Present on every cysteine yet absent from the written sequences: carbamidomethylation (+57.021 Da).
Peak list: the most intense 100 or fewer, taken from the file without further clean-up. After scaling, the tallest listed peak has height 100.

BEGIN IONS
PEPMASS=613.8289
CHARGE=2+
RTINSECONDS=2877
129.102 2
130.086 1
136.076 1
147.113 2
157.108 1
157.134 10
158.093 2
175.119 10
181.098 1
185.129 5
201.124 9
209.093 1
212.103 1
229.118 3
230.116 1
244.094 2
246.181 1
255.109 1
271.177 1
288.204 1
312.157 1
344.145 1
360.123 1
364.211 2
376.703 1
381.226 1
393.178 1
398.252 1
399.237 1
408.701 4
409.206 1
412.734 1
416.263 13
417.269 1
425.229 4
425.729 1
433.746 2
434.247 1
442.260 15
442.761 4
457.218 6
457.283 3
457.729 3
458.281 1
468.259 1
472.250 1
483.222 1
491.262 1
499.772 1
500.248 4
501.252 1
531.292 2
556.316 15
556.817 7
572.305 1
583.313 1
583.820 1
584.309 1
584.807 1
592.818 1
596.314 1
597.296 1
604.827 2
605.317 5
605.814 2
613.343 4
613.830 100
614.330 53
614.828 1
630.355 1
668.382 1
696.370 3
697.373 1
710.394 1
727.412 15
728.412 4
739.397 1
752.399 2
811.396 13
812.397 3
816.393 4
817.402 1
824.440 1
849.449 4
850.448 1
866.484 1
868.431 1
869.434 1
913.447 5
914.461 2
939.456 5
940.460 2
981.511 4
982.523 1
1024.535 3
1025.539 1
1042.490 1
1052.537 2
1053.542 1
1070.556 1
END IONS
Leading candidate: DLDRPVDQIR (99%)
Mods: none
Molecular formula: C51H87N17O18
Mass error: +1.4 ppm
Explained intensity: 78%
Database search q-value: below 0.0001
Labelled peaks: 613.830 p^2+; 614.330 p^2+ iso1; 442.260 y7^2+; 556.316 y9^2+; 727.412 y6; 811.396 b7; 416.263 y3; 175.119 y1; 201.124 a2; 556.817 y9^2+ iso1; 939.456 b8; 605.317 p-17^2+; 442.761 y7^2+ iso1; 500.248 b4; 981.511 y8-17; 728.412 y6 iso1; 812.397 b7 iso1; 229.118 b2; 696.370 b6; 1052.537 b9; 605.814 p-17^2+ iso1; 940.460 b8 iso1; 158.093 y1-17; 433.746 y7-17^2+; 531.292 y4; 604.827 p-18^2+; 244.094 internal-DQ; 364.211 y6^2+; 271.177 y2-17; 417.269 y3 iso1; 982.523 y8-17 iso1; 468.259 internal-DRPV; 866.484 y7-17; 344.145 b3; 399.237 y3-17; 483.222 b4-17; 398.252 y3-18; 1053.542 b9 iso1; 288.204 y2; 499.772 y8^2+; 697.373 b6 iso1; 630.355 y5; 597.296 b5; 501.252 b4 iso1; 614.828 p^2+ iso2; 434.247 y7-17^2+ iso1; 312.157 internal-PVD; 157.108 y1-18; 472.250 a4; 491.262 y8-17^2+
Likely also present: AIEPPM[Oxidation]DPNVK (2+), giving 147.113 y1; 185.129 b2; 246.181 y2; 572.305 y5; 816.393 y7; 913.447 y8; 1042.490 y9

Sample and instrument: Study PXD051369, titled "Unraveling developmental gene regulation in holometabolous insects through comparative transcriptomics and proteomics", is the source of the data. Taxon: Bombyx mori. Digest: trypsin. Data were collected with HCD fragmentation on Orbitrap Exploris 480.